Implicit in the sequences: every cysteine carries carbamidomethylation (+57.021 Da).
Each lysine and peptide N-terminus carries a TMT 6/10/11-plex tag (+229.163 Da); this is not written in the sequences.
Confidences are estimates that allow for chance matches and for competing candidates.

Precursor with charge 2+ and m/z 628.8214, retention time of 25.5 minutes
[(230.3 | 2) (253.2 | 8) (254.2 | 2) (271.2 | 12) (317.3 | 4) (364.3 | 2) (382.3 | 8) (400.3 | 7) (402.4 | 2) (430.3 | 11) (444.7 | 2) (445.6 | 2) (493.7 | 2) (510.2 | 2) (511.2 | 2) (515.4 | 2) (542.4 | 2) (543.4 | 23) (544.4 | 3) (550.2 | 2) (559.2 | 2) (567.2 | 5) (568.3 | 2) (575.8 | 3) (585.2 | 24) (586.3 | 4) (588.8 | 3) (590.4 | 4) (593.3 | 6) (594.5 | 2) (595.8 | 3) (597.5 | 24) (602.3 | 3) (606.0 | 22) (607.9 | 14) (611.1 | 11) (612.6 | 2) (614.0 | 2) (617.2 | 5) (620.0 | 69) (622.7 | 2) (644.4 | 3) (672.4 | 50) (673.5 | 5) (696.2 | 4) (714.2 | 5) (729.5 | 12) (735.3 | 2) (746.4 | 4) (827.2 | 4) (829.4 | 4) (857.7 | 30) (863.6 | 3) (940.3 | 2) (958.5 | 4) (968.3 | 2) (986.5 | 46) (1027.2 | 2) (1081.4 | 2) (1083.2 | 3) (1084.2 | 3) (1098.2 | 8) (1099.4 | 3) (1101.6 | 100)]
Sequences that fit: {"SLLEGQEDH": "secure"}
Calculated monoisotopic mass: 1255.6247 Da
Precursor mass error: +2.8 ppm
Protein match: Keratin, type I cytoskeletal 19 (KRT19, P08727)
Protein positions: 382-390
Species: Homo sapiens
Neutral mass: 1255.628 Da
Peaks accounted for: y2 = 271.2, y3 = 400.3, y5 = 585.2, b1 = 317.3, b2 = 430.3, b3 = 543.4, b4 = 672.4, b5 = 729.5, b6 = 857.7, b7 = 986.5, b8 = 1101.6, y2-H2O = 253.2, y3-H2O = 382.3, y4-H2O = 510.2, y5-H2O = 567.2, a2 = 402.4, a3 = 515.4, p-H2O^2 = 620.0, b3 iso1 = 544.4, y5 iso1 = 586.3, b4 iso1 = 673.5

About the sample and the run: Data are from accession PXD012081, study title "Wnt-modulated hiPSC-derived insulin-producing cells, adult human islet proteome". Organism of origin: Homo sapiens. Recorded for this sample: run type: fraction series; material: hiPSC-derived pancreatic endocrine cells and adult pancreatic islets (mixed in TMT pool); extract: basic pH reversed-phase peptide fraction. Proteolysis was carried out with trypsin. Mass spectrometer: Orbitrap Fusion. Fragmentation method: CID. Fragment masses are of low resolution, good to about 0.5 m/z.